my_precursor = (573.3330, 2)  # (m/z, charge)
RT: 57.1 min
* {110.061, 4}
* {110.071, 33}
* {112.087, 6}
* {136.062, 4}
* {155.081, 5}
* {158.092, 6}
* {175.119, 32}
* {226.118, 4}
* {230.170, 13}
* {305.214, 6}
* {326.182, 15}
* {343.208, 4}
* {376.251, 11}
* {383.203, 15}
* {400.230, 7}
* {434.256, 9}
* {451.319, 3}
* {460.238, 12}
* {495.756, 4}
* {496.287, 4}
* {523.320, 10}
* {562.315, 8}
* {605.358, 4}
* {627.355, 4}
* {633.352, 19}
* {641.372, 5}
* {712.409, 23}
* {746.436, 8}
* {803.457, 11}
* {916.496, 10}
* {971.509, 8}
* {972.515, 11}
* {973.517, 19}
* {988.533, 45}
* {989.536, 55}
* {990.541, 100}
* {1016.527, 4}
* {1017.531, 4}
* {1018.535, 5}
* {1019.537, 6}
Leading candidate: (+304.21)-EAGALGPAR
Conf.: 0.99
Elemental formula: C43[13C]7H85N13[15N]2O15; Calculated mass: 1144.6525 Da; Intensity explained: 34%; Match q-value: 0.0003; Protein: Receptor-type tyrosine-protein phosphatase S (PTPRS, Q13332); Measured neutral mass: 1144.651 Da
Marked peaks: 112.09 -> immonium R-NH3 | 158.09 -> y1-NH3 | 175.12 -> y1 | 226.12 -> internal GPA | 305.21 -> cleaved tag | 326.18 -> y3-NH3 | 343.21 -> y3 | 383.20 -> y4-NH3 | 400.23 -> y4 | 434.26 -> b1 | 496.29 -> y5-NH3 | 562.32 -> b3 | 605.36 -> a4 | 633.35 -> b4 | 641.37 -> y7 | 712.41 -> y8 | 746.44 -> b5 | 803.46 -> b6

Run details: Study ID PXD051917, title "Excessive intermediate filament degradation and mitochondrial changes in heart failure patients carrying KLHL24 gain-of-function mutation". Sample species: Homo sapiens. Cardiomyocytes were lysed in SDS, reduced, alkylated, digested with trypsin, labelled with TMTpro, pooled and split into 20 high-pH fractions. FFPE heart tissue was digested label-free. Both were run on nanoLC C18 with Orbitrap Exploris 480 DDA. The protease here was trypsin. Acquired on Orbitrap Exploris 480 with HCD.